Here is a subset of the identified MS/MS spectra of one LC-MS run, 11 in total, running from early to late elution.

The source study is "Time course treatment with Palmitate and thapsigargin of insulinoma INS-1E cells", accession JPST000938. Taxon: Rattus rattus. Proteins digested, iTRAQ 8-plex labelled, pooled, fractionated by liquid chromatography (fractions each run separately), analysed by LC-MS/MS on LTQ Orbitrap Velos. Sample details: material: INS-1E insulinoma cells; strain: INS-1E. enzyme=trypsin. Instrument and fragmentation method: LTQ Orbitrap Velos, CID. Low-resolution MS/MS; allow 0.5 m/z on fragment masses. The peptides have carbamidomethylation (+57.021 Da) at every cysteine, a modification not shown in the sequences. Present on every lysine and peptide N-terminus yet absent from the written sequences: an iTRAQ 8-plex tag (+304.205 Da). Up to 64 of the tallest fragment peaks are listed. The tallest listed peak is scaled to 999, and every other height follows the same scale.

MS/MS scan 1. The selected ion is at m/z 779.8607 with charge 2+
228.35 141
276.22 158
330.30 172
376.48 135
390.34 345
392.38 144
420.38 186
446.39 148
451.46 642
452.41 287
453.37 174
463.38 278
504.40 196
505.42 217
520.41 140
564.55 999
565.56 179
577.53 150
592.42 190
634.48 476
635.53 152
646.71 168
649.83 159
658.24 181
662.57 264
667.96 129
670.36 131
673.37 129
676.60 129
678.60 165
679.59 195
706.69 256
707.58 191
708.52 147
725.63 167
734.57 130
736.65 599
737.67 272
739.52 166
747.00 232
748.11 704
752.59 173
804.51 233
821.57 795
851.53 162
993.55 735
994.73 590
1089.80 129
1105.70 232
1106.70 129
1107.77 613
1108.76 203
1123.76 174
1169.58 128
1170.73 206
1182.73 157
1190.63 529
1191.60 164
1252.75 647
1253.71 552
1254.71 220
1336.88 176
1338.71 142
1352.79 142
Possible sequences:
1. M(ox)LCAEEDQSR [90%]
Mods: oxidation on M1
Theoretical neutral mass: 1557.7070 Da
Intensity explained: 15%
Cleavages seen: 5 of 9
Residues the ladder does not order: L2-C3, A4-E5, Q8-R10
Annotated peaks:
* 390.34 = y3
* 505.42 = y4
* 634.48 = y5
* 1107.77 = y9
* 452.41 = b1
* 725.63 = b3
* 1169.58 = b7
* 635.53 = y5 13C
* 1108.76 = y9 13C

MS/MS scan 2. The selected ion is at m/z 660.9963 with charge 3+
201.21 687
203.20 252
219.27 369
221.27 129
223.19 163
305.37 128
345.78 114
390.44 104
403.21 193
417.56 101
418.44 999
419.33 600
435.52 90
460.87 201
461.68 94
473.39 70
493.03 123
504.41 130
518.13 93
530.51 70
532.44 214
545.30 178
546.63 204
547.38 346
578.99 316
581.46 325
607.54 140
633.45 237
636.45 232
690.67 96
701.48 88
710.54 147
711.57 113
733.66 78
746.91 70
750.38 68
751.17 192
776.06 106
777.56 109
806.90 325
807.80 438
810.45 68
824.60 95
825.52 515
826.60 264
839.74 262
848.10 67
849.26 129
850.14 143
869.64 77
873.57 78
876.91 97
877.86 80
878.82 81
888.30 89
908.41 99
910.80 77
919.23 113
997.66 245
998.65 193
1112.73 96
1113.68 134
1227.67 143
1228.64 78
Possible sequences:
1. IYEDGDDDM(ox)KR [99%]
Mods: oxidation on M9
Theoretical neutral mass: 1979.9720 Da
Intensity explained: 34%
Cleavages seen: 8 of 10
Residues the ladder does not order: G5-D6, K10-R11
Annotated peaks:
* 607.54 = y2
* 869.64 = y4
* 435.52 = y4++
* 493.03 = y5++
* 578.99 = y7++
* 636.45 = y8++
* 418.44 = b1
* 581.46 = b2
* 710.54 = b3
* 825.52 = b4
* 997.66 = b6
* 1112.73 = b7
* 1227.67 = b8
* 390.44 = a1
* 826.60 = b4 13C
* 998.65 = b6 13C
* 1228.64 = b8 13C

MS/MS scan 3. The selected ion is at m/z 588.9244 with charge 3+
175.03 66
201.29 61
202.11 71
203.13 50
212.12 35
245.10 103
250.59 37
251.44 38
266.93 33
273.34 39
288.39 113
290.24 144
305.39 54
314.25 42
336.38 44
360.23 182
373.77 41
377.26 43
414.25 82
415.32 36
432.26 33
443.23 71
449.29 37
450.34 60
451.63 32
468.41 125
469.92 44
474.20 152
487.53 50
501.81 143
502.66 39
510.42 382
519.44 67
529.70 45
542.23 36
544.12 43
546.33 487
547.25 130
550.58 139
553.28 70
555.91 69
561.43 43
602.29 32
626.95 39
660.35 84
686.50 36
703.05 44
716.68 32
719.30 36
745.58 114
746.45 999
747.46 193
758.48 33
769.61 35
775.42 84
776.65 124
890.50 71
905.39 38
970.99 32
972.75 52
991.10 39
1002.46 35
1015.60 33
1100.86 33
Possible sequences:
1. YDYPM(ox)DNPNCR [99%]
Mods: oxidation on M5
Theoretical neutral mass: 1763.7550 Da
Intensity explained: 46%
Cleavages seen: 6 of 10
Residues the ladder does not order: D2-Y3, P4-M5, N9-R11
Annotated peaks:
* 449.29 = y3
* 546.33 = y4
* 660.35 = y5
* 775.42 = y6
* 510.42 = y8++
* 468.41 = b1
* 746.45 = b3
* 553.28 = b6++
* 432.26 = y3-NH3
* 905.39 = y7-NH3
* 1002.46 = y8-NH3
* 547.25 = y4 13C
* 747.46 = b3 13C

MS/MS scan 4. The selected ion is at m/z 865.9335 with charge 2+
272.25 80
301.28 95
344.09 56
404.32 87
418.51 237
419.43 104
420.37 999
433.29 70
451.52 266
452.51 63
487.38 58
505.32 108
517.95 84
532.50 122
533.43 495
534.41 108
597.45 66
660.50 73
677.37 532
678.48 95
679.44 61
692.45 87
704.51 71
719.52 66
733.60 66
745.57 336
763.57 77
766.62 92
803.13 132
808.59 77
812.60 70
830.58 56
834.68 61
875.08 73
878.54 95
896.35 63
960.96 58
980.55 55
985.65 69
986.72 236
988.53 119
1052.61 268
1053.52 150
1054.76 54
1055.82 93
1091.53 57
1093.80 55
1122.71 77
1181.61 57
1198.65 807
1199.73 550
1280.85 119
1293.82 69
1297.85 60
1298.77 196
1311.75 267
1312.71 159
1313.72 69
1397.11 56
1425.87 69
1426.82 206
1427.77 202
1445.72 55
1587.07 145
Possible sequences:
1. DIPDCSCGAK [85%]
Mods: only the fixed ones
Theoretical neutral mass: 1729.8589 Da
Intensity explained: 47%
Cleavages seen: 4 of 9
Residues the ladder does not order: P3-D4, C5-A9
Annotated peaks:
* 451.52 = y1
* 986.72 = y6
* 1198.65 = y8
* 1311.75 = y9
* 420.37 = b1
* 533.43 = b2
* 745.57 = b4
* 808.59 = y5-H2O
* 1293.82 = y9-H2O
* 505.32 = a2 or y2-NH3
* 452.51 = y1 13C
* 534.41 = b2 13C
* 1199.73 = y8 13C
* 1312.71 = y9 13C

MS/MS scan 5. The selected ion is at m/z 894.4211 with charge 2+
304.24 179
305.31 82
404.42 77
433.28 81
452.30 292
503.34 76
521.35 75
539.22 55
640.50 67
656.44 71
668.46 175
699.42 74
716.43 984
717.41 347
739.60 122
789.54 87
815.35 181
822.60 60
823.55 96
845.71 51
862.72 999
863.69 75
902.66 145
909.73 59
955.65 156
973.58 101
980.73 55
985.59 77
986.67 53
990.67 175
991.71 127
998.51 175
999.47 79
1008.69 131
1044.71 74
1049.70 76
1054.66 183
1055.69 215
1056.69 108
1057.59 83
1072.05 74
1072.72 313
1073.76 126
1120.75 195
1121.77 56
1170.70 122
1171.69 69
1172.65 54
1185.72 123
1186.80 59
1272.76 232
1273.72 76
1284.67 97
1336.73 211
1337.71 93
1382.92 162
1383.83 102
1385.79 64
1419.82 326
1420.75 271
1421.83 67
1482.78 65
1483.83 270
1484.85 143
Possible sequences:
1. FSEAM(ox)SVPGEEER [99%]
Mods: oxidation on M5
Theoretical neutral mass: 1786.8350 Da
Intensity explained: 43%
Cleavages seen: 8 of 12
Residues the ladder does not order: S2-E3, P8-E10, E12-R13
Annotated peaks:
* 304.24 = y2
* 433.28 = y3
* 716.43 = y6
* 815.35 = y7
* 902.66 = y8
* 1049.70 = y9
* 1120.75 = y10
* 1336.73 = y12
* 452.30 = b1
* 668.46 = b3
* 739.60 = b4
* 973.58 = b6
* 1072.72 = b7
* 699.42 = y6-NH3
* 521.35 = b2-H2O
* 955.65 = b6-H2O
* 1054.66 = b7-H2O
* 640.50 = a3
* 1044.71 = a7
* 717.41 = y6 13C
* 1073.76 = b7 13C
* 1121.77 = y10 13C

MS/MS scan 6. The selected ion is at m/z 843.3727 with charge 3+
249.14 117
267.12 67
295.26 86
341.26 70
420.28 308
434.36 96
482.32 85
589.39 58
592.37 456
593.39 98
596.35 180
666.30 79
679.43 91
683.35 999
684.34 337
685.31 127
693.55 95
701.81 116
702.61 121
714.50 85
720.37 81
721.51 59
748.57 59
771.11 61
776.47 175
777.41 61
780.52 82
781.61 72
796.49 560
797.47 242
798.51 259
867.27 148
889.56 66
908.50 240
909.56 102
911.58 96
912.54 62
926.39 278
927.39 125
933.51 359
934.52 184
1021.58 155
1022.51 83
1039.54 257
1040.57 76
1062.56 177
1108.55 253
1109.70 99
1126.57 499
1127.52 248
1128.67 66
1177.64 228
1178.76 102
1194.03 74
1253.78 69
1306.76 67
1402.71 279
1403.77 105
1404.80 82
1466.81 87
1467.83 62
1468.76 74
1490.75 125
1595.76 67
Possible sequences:
1. DGDSCSISPQDEHLSNFCR [99%]
Mods: only the fixed ones
Theoretical neutral mass: 2527.1011 Da
Intensity explained: 77%
Cleavages seen: 13 of 18
Residues the ladder does not order: G2-D3, C5-S6, P9-Q10, F17-R19
Annotated peaks:
* 482.32 = y3
* 596.35 = y4
* 683.35 = y5
* 796.49 = y6
* 933.51 = y7
* 1062.56 = y8
* 589.39 = y9++
* 1402.71 = y11
* 701.81 = y11++
* 420.28 = b1
* 592.37 = b3
* 679.43 = b4
* 926.39 = b6
* 1039.54 = b7
* 1126.57 = b8
* 1466.81 = b11
* 1595.76 = b12
* 798.51 = b12++
* 867.27 = b13++
* 666.30 = y5-NH3
* 908.50 = b6-H2O
* 1021.58 = b7-H2O
* 1108.55 = b8-H2O
* 1177.64 = y9 or b18++
* 593.39 = b3 13C
* 684.34 = y5 13C
* 797.47 = y6 13C
* 909.56 = b6-H2O 13C
* 927.39 = b6 13C
* 934.52 = y7 13C
* 1022.51 = b7-H2O 13C
* 1040.57 = b7 13C
* 1109.70 = b8-H2O 13C
* 1127.52 = b8 13C
* 1403.77 = y11 13C
* 1467.83 = b11 13C

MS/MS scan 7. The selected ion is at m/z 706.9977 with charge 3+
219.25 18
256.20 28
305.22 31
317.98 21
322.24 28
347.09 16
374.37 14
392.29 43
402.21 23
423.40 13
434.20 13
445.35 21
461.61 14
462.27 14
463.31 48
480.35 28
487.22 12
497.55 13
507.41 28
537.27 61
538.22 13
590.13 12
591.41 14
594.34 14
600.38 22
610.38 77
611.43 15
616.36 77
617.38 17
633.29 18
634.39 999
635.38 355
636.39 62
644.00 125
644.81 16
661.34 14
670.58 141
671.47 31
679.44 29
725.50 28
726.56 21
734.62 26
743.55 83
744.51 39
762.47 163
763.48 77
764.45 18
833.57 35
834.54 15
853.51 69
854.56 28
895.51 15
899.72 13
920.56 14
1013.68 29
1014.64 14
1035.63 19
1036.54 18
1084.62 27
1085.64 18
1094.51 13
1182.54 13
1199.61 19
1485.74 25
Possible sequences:
1. SAFDQCADSAQPGGTFR [99%]
Mods: only the fixed ones
Theoretical neutral mass: 2117.9743 Da
Intensity explained: 81%
Cleavages seen: 13 of 16
Residues the ladder does not order: A2-F3, G14-T15, F16-R17
Annotated peaks:
* 322.24 = y2
* 480.35 = y4
* 537.27 = y5
* 634.39 = y6
* 762.47 = y7
* 833.57 = y8
* 920.56 = y9
* 392.29 = b1
* 610.38 = b3
* 725.50 = b4
* 853.51 = b5
* 1013.68 = b6
* 1084.62 = b7
* 1199.61 = b8
* 600.38 = b8++
* 644.00 = b9++
* 679.44 = b10++
* 1485.74 = b11
* 743.55 = b11++
* 305.22 = y2-NH3
* 616.36 = y6-H2O
* 445.35 = b2-H2O
* 670.58 = b10-H2O++
* 734.62 = b11-H2O++
* 538.22 = y5 13C
* 611.43 = b3 13C
* 617.38 = y6-H2O 13C
* 635.38 = y6 13C
* 763.48 = y7 13C
* 834.54 = y8 13C
* 854.56 = b5 13C
* 1014.64 = b6 13C
* 1085.64 = b7 13C

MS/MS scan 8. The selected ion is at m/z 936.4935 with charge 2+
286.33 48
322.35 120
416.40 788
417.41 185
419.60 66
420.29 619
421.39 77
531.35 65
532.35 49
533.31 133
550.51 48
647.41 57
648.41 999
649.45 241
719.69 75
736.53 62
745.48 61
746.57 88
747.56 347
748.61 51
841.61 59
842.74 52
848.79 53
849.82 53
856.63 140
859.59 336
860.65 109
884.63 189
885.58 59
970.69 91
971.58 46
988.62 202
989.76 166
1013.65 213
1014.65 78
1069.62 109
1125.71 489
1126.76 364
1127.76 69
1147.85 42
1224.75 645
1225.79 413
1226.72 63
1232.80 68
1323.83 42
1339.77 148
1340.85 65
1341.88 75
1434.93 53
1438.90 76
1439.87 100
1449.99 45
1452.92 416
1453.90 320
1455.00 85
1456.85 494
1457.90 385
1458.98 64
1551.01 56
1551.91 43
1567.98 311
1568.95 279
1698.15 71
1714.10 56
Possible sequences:
1. DLDVHENTIDGLAR [99%]
Mods: only the fixed ones
Theoretical neutral mass: 1870.9692 Da
Intensity explained: 81%
Cleavages seen: 10 of 13
Residues the ladder does not order: T8-I9, G11-A13
Annotated peaks:
* 416.40 = y4
* 531.35 = y5
* 745.48 = y7
* 859.59 = y8
* 988.62 = y9
* 1125.71 = y10
* 1224.75 = y11
* 1339.77 = y12
* 1452.92 = y13
* 420.29 = b1
* 533.31 = b2
* 648.41 = b3
* 747.56 = b4
* 884.63 = b5
* 1013.65 = b6
* 1341.88 = b9
* 1456.85 = b10
* 1698.15 = b13
* 841.61 = y8-H2O
* 970.69 = y9-H2O
* 1434.93 = y13-H2O
* 1323.83 = b9-H2O
* 1438.90 = b10-H2O
* 1439.87 = b10-NH3
* 719.69 = a4
* 856.63 = a5
* 417.41 = y4 13C
* 421.39 = b1 13C
* 649.45 = b3 13C
* 748.61 = b4 13C
* 860.65 = y8 13C
* 885.58 = b5 13C
* 1014.65 = b6 13C
* 1126.76 = y10 13C
* 1225.79 = y11 13C
* 1340.85 = y12 13C
* 1453.90 = y13 13C
* 1457.90 = b10 13C

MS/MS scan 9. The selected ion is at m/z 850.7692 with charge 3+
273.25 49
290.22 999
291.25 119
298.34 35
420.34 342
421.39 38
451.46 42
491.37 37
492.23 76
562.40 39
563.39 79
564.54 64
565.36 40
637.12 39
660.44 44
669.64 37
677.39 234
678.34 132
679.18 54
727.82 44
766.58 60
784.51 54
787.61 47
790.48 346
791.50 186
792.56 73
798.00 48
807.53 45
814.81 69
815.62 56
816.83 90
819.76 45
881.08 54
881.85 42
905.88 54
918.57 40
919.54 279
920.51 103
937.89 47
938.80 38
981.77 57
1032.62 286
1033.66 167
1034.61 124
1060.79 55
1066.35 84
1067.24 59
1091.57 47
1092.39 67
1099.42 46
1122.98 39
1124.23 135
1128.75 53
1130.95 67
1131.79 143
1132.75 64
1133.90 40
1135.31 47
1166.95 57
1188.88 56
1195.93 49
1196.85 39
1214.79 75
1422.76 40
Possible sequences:
1. DKEFGSM(ox)VLELNASDDR [99%]
Mods: oxidation on M7
Theoretical neutral mass: 2549.2893 Da
Intensity explained: 62%
Cleavages seen: 12 of 16
Residues the ladder does not order: K2-E3, G5-S6, M7-V8, S14-D15
Annotated peaks:
* 290.22 = y2
* 492.23 = y4
* 563.39 = y5
* 677.39 = y6
* 790.48 = y7
* 919.54 = y8
* 1032.62 = y9
* 1422.76 = y13
* 1066.35 = y16++
* 420.34 = b1
* 981.77 = b3
* 491.37 = b3++
* 1128.75 = b4
* 637.12 = b6++
* 816.83 = b9++
* 881.08 = b10++
* 1188.88 = b16++
* 660.44 = y6-NH3
* 421.39 = b1 13C
* 678.34 = y6 13C
* 791.50 = y7 13C
* 920.51 = y8 13C
* 1033.66 = y9 13C

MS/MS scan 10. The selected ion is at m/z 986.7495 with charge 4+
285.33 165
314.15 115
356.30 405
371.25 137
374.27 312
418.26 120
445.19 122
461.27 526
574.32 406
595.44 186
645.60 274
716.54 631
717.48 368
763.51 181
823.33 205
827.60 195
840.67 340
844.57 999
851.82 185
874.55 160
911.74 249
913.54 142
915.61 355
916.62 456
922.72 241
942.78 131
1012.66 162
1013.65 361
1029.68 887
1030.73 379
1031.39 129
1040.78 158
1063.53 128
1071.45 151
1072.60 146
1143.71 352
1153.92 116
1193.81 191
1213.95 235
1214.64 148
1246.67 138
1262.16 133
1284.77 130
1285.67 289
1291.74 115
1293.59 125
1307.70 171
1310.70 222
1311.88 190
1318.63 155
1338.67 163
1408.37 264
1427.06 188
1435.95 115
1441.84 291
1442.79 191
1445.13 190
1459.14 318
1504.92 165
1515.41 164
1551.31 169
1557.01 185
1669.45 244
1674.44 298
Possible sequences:
1. IYCVACQELDSDVDKDNPALNAQAALSQAR [99%]
Mods: only the fixed ones
Theoretical neutral mass: 3942.9665 Da
Intensity explained: 51%
Cleavages seen: 15 of 29
Residues the ladder does not order: Y2-V4, Q7-L9, S11-P18, A19-L20, Q28-R30
Annotated peaks:
* 374.27 = y3
* 461.27 = y4
* 574.32 = y5
* 645.60 = y6
* 716.54 = y7
* 844.57 = y8
* 915.61 = y9
* 1029.68 = y10
* 1213.95 = y12
* 418.26 = b1
* 840.67 = b4
* 911.74 = b5
* 1071.45 = b6
* 1441.84 = b9
* 1557.01 = b10
* 1515.41 = b21++
* 356.30 = y3-H2O
* 827.60 = y8-NH3
* 1012.66 = y10-NH3
* 1310.70 = y13 or b8-H2O
* 717.48 = y7 13C
* 1030.73 = y10 13C
* 1442.79 = b9 13C

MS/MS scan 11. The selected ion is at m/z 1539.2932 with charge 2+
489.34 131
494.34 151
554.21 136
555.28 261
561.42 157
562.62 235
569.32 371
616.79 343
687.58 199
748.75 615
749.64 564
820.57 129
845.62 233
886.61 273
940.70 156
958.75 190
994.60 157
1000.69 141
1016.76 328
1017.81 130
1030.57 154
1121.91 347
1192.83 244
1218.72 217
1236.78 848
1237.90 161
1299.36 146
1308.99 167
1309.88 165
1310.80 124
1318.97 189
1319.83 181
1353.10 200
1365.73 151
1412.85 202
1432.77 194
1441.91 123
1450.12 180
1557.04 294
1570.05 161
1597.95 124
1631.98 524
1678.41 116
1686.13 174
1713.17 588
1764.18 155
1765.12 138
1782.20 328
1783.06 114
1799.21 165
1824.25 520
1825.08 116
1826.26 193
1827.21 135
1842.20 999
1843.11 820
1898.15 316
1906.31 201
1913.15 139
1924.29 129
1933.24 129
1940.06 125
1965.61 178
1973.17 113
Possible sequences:
1. DTINPLYDETFRYEISESLLAQR [99%]
Mods: only the fixed ones
Theoretical neutral mass: 3076.5660 Da
Intensity explained: 44%
Cleavages seen: 11 of 22
Residues the ladder does not order: D1-N4, T10-R12, I15-E17, S18-L20, A21-R23
Annotated peaks:
* 687.58 = y6
* 1016.76 = y9
* 1308.99 = y11
* 1713.17 = y14
* 1842.20 = y15
* 748.75 = b4
* 845.62 = b5
* 958.75 = b6
* 1121.91 = b7
* 1236.78 = b8
* 1365.73 = b9
* 1933.24 = b13
* 1353.10 = b20++
* 886.61 = y8-NH3
* 1940.06 = y16-NH3
* 940.70 = b6-H2O
* 1218.72 = b8-H2O
* 1017.81 = y9 13C
* 1237.90 = b8 13C
* 1309.88 = y11 13C
* 1843.11 = y15 13C